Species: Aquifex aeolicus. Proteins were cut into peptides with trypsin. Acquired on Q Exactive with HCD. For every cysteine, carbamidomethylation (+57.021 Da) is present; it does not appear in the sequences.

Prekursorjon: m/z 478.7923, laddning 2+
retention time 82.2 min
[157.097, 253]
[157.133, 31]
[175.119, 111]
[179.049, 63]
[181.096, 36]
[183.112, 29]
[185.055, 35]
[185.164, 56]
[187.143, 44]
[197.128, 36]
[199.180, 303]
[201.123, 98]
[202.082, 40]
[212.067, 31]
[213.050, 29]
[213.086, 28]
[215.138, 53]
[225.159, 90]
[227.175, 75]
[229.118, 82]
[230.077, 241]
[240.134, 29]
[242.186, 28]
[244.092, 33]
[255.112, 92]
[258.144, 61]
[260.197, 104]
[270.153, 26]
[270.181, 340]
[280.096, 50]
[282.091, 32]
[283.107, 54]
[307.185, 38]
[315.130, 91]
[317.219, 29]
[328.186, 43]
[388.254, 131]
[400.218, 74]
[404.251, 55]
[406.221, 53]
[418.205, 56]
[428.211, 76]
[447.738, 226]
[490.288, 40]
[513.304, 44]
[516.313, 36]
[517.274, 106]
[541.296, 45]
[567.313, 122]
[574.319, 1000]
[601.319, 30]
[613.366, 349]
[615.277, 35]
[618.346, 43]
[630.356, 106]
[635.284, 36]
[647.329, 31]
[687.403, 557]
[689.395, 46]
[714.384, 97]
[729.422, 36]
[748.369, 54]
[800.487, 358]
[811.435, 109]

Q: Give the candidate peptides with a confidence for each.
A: GVLIGEGALK
Confidence: 99%

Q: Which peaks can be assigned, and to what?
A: 157.097 b2, 199.180 internal LI-CO, 227.175 internal LI, 242.186 a3, 244.092 internal GEG, 260.197 y2, 270.181 b3, 315.130 internal GEGA, 388.254 y4, 574.319 y6, 687.403 y7, 800.487 y8

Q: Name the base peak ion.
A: The annotation at m/z 574.319 is y6, which stands for the last 6 residues (GEGALK), charge 1+.

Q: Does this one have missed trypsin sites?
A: No site was missed.